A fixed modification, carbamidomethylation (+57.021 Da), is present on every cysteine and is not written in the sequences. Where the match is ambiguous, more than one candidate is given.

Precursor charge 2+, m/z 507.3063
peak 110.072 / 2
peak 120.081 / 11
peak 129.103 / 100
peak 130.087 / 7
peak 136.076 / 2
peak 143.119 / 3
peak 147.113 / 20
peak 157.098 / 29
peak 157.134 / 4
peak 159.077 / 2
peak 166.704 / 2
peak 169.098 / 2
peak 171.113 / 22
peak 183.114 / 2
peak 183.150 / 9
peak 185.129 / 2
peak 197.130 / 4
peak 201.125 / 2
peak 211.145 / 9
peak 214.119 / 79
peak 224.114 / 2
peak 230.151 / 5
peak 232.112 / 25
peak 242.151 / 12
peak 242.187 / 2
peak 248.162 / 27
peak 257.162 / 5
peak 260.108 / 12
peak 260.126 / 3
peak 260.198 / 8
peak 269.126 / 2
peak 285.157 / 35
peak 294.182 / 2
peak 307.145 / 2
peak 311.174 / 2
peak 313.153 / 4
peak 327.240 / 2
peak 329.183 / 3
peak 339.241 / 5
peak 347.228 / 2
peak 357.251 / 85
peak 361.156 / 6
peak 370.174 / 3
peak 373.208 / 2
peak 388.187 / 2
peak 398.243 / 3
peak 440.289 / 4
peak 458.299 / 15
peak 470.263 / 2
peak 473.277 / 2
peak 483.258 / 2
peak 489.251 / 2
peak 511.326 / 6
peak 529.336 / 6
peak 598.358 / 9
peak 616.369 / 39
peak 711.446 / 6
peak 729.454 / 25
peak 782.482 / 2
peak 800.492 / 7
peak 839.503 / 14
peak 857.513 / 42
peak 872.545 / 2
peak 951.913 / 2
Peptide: [Carbamyl]-IGALSATPLK
Match confidence: 99%
Also possible: nothing close
Molecular formula: C45H80N12O14 | Monoisotopic mass: 1012.5917 Da | Error: +6.3 ppm | Intensity explained: 79% | Bond coverage: 9 of 9 | Protein: Myomesin-3 (MYOM3, Q5VTT5) | Position in protein: 1219-1228 | Taxon: Homo sapiens | Residues the ladder does not order: none
Fragment matches: 129.103 a1, 130.087 y1-NH3, 147.113 y1, 157.098 b1, 157.134 internal-AL-CO, 159.077 internal-SA, 183.114 internal-LS-H2O, 183.150 internal-PL-CO, 185.129 internal-AL, 201.125 internal-LS, 211.145 internal-PL, 214.119 b2, 242.151 internal-GAL, 242.187 y2-H2O, 257.162 a3, 260.126 internal-SAT, 260.198 y2, 285.157 b3, 329.183 internal-GALS, 339.241 y3-H2O, 357.251 y3, 373.208 internal-LSAT, 398.243 b4, 440.289 y4-H2O, 458.299 y4, 511.326 y5-H2O, 529.336 y5, 598.358 y6-H2O, 616.369 y6, 711.446 y7-H2O, 729.454 y7, 782.482 y8-H2O, 800.492 y8, 839.503 y9-H2O, 857.513 y9

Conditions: The sample was obtained from Homo sapiens. Conditions of this sample: clinical group: histologically normal; time: adult; material: heart; extract: basic reversed-phase peptide fractionation; method: basic reversed-phase fractionation, LTQ Orbitrap Velos; fraction: 21. Digested with trypsin. Which fragmentation method? HCD.